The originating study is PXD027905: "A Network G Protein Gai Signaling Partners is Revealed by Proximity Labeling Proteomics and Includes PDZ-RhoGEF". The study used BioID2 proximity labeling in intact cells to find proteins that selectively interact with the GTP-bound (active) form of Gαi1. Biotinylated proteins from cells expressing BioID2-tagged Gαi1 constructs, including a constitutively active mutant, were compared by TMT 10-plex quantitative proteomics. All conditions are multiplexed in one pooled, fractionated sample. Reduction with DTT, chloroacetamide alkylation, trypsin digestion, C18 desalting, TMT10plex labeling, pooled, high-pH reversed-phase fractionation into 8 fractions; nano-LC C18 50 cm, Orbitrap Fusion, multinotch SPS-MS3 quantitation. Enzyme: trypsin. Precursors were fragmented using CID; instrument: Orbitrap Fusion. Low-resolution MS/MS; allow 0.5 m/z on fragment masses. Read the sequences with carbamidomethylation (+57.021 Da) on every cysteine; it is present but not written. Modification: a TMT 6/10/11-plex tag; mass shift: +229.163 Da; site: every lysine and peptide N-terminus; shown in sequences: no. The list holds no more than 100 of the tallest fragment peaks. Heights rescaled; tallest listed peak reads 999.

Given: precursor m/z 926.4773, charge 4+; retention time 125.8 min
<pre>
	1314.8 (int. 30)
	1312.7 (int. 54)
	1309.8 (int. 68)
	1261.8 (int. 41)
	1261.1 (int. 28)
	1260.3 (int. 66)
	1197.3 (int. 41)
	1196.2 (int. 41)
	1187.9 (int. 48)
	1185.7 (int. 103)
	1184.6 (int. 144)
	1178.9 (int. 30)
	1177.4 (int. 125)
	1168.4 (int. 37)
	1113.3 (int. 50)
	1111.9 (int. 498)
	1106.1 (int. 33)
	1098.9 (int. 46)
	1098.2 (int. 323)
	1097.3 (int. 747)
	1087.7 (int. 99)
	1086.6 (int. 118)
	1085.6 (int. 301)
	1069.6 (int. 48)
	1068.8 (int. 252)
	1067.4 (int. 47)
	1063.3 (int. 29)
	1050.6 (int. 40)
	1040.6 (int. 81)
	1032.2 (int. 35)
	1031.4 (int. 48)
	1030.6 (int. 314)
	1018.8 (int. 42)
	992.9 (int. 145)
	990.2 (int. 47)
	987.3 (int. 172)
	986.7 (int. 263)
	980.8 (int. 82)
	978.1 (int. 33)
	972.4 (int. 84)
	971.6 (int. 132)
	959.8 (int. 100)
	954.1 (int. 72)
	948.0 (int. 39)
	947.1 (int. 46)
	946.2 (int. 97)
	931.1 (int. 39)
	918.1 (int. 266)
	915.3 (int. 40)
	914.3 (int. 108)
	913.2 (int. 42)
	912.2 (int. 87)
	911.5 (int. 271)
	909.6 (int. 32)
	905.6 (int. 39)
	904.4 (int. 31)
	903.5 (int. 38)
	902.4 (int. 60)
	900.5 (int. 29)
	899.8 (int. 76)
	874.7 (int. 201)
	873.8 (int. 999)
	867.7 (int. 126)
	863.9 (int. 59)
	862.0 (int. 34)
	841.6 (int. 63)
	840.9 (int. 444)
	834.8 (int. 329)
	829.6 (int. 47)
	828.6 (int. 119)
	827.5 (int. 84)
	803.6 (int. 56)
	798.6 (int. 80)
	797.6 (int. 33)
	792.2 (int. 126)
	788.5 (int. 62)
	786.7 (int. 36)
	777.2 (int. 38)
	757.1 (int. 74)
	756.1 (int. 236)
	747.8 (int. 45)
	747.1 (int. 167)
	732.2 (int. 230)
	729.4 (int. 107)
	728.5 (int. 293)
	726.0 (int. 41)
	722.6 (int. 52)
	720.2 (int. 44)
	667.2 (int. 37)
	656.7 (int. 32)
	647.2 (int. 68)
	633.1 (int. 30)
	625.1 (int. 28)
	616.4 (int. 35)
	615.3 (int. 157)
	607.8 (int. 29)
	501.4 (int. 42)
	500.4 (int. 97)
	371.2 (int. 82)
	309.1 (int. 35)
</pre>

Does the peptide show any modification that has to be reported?
The answer is no.

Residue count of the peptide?
31 residues in total.

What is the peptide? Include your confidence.
IEIHEQEAILHNFSSTNPTQVNGSVIDEPVR - confident, 99%

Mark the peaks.
371.2 = y3; 500.4 = y4; 615.3 = y5; 728.5 = y6; 827.5 = y7; 971.6 = y9; 1085.6 = y10; 1184.6 = y11; 1312.7 = y12; 756.1 = y14^2+; 946.2 = b14^2+; 1097.3 = b17^2+; 1196.2 = b19^2+; 1260.3 = b20^2+; 840.9 = b20^3+; 1309.8 = b21^2+; 873.8 = b21^3+; 911.5 = b22^3+; 959.8 = b24^3+; 1030.6 = b26^3+; 1068.8 = b27^3+; 1111.9 = b28^3+; 501.4 = y4 iso1; 616.4 = y5 iso1; 729.4 = y6 iso1; 972.4 = y9 iso1; 1086.6 = y10 iso1; 1185.7 = y11 iso1

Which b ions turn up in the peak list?
b14, b17, b19, b20, b21, b22, b24, b26, b27 and b28.